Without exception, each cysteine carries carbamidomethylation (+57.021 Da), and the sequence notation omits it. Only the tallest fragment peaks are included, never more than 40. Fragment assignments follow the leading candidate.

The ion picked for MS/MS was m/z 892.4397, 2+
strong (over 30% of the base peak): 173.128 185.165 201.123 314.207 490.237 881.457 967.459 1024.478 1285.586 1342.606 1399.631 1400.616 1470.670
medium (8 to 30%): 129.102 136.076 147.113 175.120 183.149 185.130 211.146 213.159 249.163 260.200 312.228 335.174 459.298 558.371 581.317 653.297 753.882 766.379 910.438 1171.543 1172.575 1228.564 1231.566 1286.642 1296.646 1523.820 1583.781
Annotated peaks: 175.120 is y1 +R, 490.237 is y6, 653.297 is y7 +Y, 766.379 is y8 +L, 910.438 is y10 +GS, 967.459 is y11 +G, 1024.478 is y12 +G, 1171.543 is y13 +F, 1228.564 is y14 +G, 1285.586 is y15 +G, 1342.606 is y16 +G, 1399.631 is y17 +G, 1470.670 is y18 +A, 201.123 is b2 +SL, 314.207 is b3 +L, 173.128 is a2, 185.130 is internal-LA, 136.076 is imm Y
Possible identities:
1. SLLAGGGGFGGGSLYGGGGSR (0.99)
Mass error: -0.0 ppm
Explained intensity: 64%
Peptide ends: one end was not made by the enzyme
Order not fixed by the main ion series: S1-L2, G12-S13, G16-S20

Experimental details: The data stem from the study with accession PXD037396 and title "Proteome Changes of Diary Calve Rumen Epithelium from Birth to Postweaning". The sample originates from Bos taurus. Recorded for this sample: strain: Holstein; material: rumen epithelium. The protease here was trypsin. Instrument = Q Exactive HF; fragmentation = HCD.